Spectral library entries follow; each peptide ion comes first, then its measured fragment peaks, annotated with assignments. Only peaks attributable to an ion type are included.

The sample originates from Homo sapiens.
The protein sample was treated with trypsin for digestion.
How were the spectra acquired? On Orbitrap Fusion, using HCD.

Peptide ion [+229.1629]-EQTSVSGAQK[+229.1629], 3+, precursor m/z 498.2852
376.275;100.0 (y1)
675.351;92.3 (b4)
504.334;69.9 (y2)
230.170;61.7 (tag ion)
719.425;58.4 (y5)
657.340;53.8 (b4-H2O)
632.394;42.7 (y4)
774.419;40.9 (b5)
487.309;29.7 (y2-NH3)
588.318;28.6 (b3)
487.271;24.8 (b2)
244.157;20.6 (y2-NH3++)
575.369;17.4 (y3)
746.424;15.8 (a5)
101.071;15.6 (imm. Q)
570.309;14.7 (b3-H2O)
918.474;14.3 (b7)
861.453;13.3 (b6)
359.212;11.2 (b1)
756.410;10.5 (b5-H2O)
216.098;10.1 (SGA internal)
989.516;8.3 (b8)
647.361;7.3 (a4)
900.456;5.6 (b7-H2O)
252.669;5.4 (y2++)
279.677;5.3 (y3-NH3++)
701.417;5.2 (y5-H2O)
ID confidence: secure

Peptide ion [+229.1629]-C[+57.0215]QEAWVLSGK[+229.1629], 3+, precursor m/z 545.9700
520.329;100.0 (y3)
718.339;97.9 (b4)
904.419;72.7 (b5)
376.275;69.3 (y1)
633.414;61.9 (y4)
159.092;50.9 (imm. W)
433.297;50.2 (y2)
1003.487;27.5 (b6)
647.301;25.0 (b3)
230.170;24.7 (tag ion)
732.483;13.9 (y5)
876.424;13.4 (a5)
102.055;11.0 (imm. E)
615.407;5.7 (y4-H2O)
518.259;5.2 (b2)
502.318;4.0 (y3-H2O)
ID confidence: secure

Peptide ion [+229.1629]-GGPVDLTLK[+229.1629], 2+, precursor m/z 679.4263
655.362;100.0 (b5)
230.170;70.6 (tag ion)
703.492;69.7 (y4)
376.275;57.4 (y1)
869.495;22.9 (b7)
590.408;22.5 (y3)
344.213;20.5 (b2)
818.519;19.6 (y5)
768.445;19.5 (b6)
982.578;18.7 (b8)
489.359;18.3 (y2)
1014.644;16.2 (y7)
287.192;15.6 (b1)
670.423;15.4 (p-H2O++)
1071.661;13.3 (y8)
540.335;12.1 (b4)
512.339;9.2 (a4)
316.218;4.9 (a2)
917.587;4.3 (y6)
964.566;3.9 (b8-H2O)
954.581;3.6 (a8)
851.480;3.5 (b7-H2O)
259.197;2.9 (a1)
685.481;2.1 (y4-H2O)
ID confidence: secure

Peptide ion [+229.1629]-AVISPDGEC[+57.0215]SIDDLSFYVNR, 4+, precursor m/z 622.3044
120.081;100.0 (imm. F)
600.392;89.9 (b4)
513.359;56.2 (b3)
785.393;52.0 (y6)
551.294;50.0 (y4)
1128.531;49.7 (y9)
698.362;44.4 (y5)
400.275;33.5 (b2)
230.170;31.6 (tag ion)
388.230;29.4 (y3)
175.119;27.5 (y1)
136.076;27.4 (imm. Y)
998.538;24.4 (b8)
812.473;23.2 (b6)
898.471;23.0 (y7)
102.055;20.3 (imm. E)
869.496;13.8 (b7)
582.381;13.5 (b4-H2O)
201.123;12.4 (IS internal)
289.162;12.2 (y2)
213.086;11.0 (PD internal)
1227.586;10.5 (b10-H2O)
133.043;10.4 (imm. C(cam))
173.128;10.0 (IS-CO internal)
399.150;9.5 (PDGE internal)
301.207;9.3 (b1)
187.071;9.1 (GE internal)
270.108;8.8 (PDG internal)
1013.506;8.3 (y8)
344.145;7.4 (IDD internal)
231.061;7.0 (DD internal)
1245.604;6.9 (b10)
272.135;6.3 (y2-NH3)
980.529;6.2 (b8-H2O)
431.177;5.8 (SIDD internal)
485.362;5.1 (a3)
ID confidence: secure

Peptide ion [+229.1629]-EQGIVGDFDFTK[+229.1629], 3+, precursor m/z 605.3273
657.377;100.0 (b4)
477.323;85.4 (y2)
120.081;76.7 (imm. F)
376.275;73.4 (y1)
361.210;71.4 (y4-H2O++)
928.494;58.0 (b7)
624.392;57.3 (y3)
230.170;50.5 (tag ion)
544.293;49.6 (b3)
739.420;42.1 (y4)
756.446;40.6 (b5)
1190.589;27.5 (b9)
629.382;22.8 (a4)
263.102;19.7 (DF internal)
235.107;14.6 (DF-CO internal)
813.467;12.6 (b6)
272.124;9.7 (VGD internal)
1058.531;8.4 (y7)
359.213;7.9 (b1)
721.407;7.7 (y4-H2O)
487.273;7.3 (b2)
886.483;7.3 (y5)
435.151;5.3 (GDFD internal)
102.055;4.2 (imm. E)
157.097;3.8 (VG internal)
1001.511;3.8 (y6)
459.313;3.6 (y2-H2O)
1040.526;3.5 (y7-H2O)
249.123;3.3 (FT internal)
173.056;3.2 (GD internal)
320.124;3.1 (GDF internal)
1075.560;3.1 (b8)
868.478;3.0 (y5-H2O)
728.451;2.9 (a5)
378.128;2.9 (DFD internal)
ID confidence: secure